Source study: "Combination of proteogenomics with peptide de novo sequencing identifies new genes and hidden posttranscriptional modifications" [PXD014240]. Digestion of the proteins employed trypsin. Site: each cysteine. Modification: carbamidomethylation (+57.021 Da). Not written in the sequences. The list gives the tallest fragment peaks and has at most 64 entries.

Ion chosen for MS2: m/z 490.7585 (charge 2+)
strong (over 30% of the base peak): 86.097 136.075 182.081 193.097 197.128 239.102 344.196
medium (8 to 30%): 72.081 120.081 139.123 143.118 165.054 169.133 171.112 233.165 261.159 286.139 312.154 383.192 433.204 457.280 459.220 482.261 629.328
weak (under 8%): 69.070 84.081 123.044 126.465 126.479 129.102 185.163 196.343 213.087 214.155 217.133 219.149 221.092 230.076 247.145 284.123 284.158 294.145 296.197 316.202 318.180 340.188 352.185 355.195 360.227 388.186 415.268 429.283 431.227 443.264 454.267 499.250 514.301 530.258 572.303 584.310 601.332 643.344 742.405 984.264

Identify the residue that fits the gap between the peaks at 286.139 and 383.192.
The gap comes to 97.053. The residue that fits is proline (P), residue mass 97.053.

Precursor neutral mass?
It is 979.502 Da, since (m/z − 1.00728) × 2 gives that value.

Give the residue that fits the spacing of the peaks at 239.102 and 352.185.
Between the peaks lies a gap of 113.083, matching leucine or isoleucine (L/I), for which the residue mass is 113.084.

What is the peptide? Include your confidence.
1) VADPVFIGY (confidence 99%)

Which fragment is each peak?
72.081 → Imm-V
86.097 → Imm-L/I
120.081 → Imm-F
136.075 → Imm-Y
143.118 → a2
169.133 → internal-PV-CO
171.112 → b2
182.081 → y1
197.128 → internal-PV
213.087 → internal-DP
219.149 → internal-VF-CO
221.092 → y2-H2O
233.165 → internal-FI-CO
239.102 → y2
247.145 → internal-VF
261.159 → internal-FI
284.123 → internal-ADP
286.139 → b3
312.154 → internal-DPV
318.180 → internal-FIG
344.196 → internal-PVF
352.185 → y3
355.195 → a4
360.227 → internal-VFI
383.192 → b4
454.267 → a5
457.280 → internal-PVFI
459.220 → internal-DPVF
482.261 → b5
499.250 → y4
514.301 → internal-PVFIG
601.332 → a6
629.328 → b6
742.405 → b7

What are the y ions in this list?
y1, y2, y3 and y4.